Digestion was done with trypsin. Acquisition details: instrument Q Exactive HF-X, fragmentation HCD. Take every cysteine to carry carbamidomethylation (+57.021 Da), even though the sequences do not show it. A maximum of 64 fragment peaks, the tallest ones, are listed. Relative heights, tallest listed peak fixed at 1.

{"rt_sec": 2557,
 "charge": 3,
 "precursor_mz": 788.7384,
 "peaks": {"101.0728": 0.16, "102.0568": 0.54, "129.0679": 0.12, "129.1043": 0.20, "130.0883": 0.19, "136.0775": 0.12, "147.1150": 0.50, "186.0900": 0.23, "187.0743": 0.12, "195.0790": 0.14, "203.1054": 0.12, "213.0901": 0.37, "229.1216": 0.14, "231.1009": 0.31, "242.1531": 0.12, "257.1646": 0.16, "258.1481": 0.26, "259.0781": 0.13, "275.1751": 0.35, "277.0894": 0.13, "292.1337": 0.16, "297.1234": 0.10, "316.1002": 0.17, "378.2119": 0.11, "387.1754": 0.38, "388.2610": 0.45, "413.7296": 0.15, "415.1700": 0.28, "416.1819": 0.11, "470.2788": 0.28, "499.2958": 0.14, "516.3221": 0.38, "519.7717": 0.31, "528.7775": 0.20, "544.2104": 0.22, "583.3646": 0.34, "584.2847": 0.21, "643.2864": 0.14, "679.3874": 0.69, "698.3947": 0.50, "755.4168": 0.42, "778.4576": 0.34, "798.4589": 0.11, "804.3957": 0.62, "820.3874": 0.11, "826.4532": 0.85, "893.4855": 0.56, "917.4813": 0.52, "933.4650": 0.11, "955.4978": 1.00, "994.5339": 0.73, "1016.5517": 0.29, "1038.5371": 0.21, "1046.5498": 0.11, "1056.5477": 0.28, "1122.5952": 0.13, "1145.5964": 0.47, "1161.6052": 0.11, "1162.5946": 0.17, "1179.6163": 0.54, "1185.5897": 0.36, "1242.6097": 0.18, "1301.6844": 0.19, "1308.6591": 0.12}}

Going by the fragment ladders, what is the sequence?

The neutral mass is 2363.193 Da for the 3+ precursor at m/z 788.7384.

y ladder as read from the C-terminus, with water plus a proton (19.018) as the base:
y1 147.1150: +128.0972 = K
y2 275.1751: +128.0601 = Q
y3 388.2610: +113.0859 = L/I
y4 516.3221: +128.0611 = Q
y5 679.3874: +163.0653 = Y
y6 778.4576: +99.0702 = V
y7 893.4855: +115.0279 = D
y8 994.5339: +101.0484 = T
y9 1122.5952: +128.0613 = Q
y10 1179.6163: +57.0211 = G
y11 1308.6591: +129.0428 = E
Mass difference, last y ion to MH+: 1055.54 = residues not identified by this step

From a start of one proton (1.007), the b ions read from the N-terminal end:
b(n) 470.2788: +469.2715 = residues not identified by this step
b(n) 583.3646: +113.0858 = L/I
b(n) 698.3947: +115.0301 = D
b(n) 755.4168: +57.0221 = G
b(n) 826.4532: +71.0364 = A
b(n) 955.4978: +129.0446 = E
b(n) 1056.5477: +101.0499 = T
b(n) 1185.5897: +129.0420 = E
b(n) 1242.6097: +57.0200 = G

Partial sequence: (469.2715 Da)LDGAETEGQTDVYQLQK. I and L are not distinguished.

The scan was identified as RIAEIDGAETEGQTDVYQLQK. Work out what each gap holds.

469.2715: RIAE, 469.265 by calculation
Its calculated mass is 2363.160 Da, and the precursor gives 2363.193.

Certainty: very high, 99%
Peak assignments:
101.07 → imm Q
102.06 → imm E
129.07 → GA internal
129.10 → y1-H2O
130.09 → y1-NH3
136.08 → imm Y
147.12 → y1
186.09 → GQ internal
187.07 → EG internal
203.11 → ET-CO internal
213.09 → ET-H2O internal
229.12 → ID internal
231.10 → ET internal
242.15 → QL internal
257.16 → y2-H2O
258.15 → y2-NH3
275.18 → y2
292.13 → YQ internal
378.21 → b7++
388.26 → y3
413.73 → b8++
416.18 → TEGQ internal
470.28 → b4
499.30 → y4-NH3
516.32 → y4
519.77 → b10-H2O++
528.78 → b10++
583.36 → b5
679.39 → y5
698.39 → b6
755.42 → b7
778.46 → y6
798.46 → a8
826.45 → b8
893.49 → y7
955.50 → b9
994.53 → y8
1038.54 → b10-H2O
1056.55 → b10
1122.60 → y9
1161.61 → y10-H2O
1162.59 → y10-NH3
1179.62 → y10
1185.59 → b11
1242.61 → b12
1308.66 → y11